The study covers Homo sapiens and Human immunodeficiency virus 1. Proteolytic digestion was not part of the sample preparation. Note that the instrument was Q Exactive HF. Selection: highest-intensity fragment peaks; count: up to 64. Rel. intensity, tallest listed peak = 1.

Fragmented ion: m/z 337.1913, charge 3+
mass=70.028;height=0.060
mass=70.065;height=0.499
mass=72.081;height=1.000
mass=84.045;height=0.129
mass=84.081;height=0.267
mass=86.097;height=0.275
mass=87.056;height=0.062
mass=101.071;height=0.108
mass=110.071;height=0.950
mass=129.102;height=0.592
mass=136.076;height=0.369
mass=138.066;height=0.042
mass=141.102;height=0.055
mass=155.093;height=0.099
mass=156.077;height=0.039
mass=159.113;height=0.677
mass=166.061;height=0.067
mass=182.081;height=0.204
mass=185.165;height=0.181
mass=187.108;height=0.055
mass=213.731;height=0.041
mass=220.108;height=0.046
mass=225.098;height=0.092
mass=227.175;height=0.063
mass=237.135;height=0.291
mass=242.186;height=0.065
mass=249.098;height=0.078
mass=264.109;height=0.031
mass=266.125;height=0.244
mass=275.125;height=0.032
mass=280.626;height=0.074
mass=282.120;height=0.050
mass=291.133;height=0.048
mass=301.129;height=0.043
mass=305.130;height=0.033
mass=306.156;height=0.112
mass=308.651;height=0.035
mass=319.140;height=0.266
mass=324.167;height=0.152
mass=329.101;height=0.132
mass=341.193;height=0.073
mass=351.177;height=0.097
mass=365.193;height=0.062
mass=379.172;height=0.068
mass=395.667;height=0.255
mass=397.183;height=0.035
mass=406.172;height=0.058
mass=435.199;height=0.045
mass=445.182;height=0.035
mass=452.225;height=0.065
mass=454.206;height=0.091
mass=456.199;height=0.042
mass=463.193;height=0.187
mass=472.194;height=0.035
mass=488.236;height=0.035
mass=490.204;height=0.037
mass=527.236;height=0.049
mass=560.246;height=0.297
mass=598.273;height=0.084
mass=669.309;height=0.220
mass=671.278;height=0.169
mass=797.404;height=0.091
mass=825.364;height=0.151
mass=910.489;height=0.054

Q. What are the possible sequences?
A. VLKAAAHHY 99%

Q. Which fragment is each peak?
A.
182.08 → y1
319.14 → y2
456.20 → y3
527.24 → y4
598.27 → y5
669.31 → y6
797.40 → y7
910.49 → y8
301.13 → y2-H2O
185.17 → a2
351.18 → internal-AAAH
72.08 → immonium V
84.08 → immonium K-NH3
86.10 → immonium L/I
110.07 → immonium H
136.08 → immonium Y
Likely interfering peptide: SVHQPGSHY (3+), giving b2 187.11, b3 324.17, y3 406.17, b4 452.23, y4 463.19, y5 560.25, y7 825.36